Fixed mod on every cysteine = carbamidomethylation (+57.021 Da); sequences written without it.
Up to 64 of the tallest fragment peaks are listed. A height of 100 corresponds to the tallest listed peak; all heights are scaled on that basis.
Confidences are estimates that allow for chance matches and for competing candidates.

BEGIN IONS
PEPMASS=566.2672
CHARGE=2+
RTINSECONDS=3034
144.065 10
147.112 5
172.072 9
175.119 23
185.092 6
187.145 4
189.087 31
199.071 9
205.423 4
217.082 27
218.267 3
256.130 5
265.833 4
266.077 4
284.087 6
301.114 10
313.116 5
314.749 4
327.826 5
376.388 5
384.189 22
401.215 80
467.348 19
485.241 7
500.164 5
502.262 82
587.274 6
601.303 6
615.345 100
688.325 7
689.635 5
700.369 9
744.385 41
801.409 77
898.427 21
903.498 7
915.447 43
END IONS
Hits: {"DTNGELTPER": "confident"}
Calculated mass: 1130.5204 Da | Share of listed intensity explained: 82% | Bond coverage: 7 of 9 | Protein match: Uncharacterized protein (Bd0868, Q6MPI5) | Protein's organism: Bdellovibrio bacteriovorus | Order not fixed by the main ion series: D1-T2, P8-E9
Ion assignments: 172.07: int NG, 175.12: y1, 189.09: a2, 199.07: b2-H2O, 217.08: b2, 301.11: int NGE, 313.12: b3-H2O, 384.19: y3-NH3, 401.22: y3, 500.16: b5-NH3, 502.26: y4, 615.35: y5, 744.39: y6, 801.41: y7, 898.43: y8-NH3, 915.45: y8

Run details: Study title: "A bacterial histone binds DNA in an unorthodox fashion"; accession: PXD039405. Sample details: organism: Bdellovibrio bacteriovorus; material: cells; extract: whole cell extract; method: Q Exactive, HCD, 120 min gradient. Protease for the digest: trypsin. Frag. method: HCD.